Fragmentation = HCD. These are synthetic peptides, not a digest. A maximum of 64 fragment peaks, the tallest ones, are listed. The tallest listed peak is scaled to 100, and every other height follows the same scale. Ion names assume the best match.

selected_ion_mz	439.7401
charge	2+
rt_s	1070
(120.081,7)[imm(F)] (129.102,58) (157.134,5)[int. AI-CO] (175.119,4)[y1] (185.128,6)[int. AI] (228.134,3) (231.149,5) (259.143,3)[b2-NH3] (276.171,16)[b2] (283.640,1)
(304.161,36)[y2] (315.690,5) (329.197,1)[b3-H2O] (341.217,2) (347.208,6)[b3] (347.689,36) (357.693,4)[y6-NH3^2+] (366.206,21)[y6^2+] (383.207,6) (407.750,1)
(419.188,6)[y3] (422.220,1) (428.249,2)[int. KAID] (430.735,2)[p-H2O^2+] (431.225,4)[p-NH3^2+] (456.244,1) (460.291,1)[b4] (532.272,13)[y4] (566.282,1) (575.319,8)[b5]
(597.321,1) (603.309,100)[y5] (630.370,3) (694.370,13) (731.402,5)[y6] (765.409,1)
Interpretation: FKAIDER
P(correct): 99%
Mods: none
Elemental formula: C39H63N11O12
Monoisotopic mass: 877.4658 Da
Precursor error: -0.1 ppm
Measured neutral mass: 877.466 Da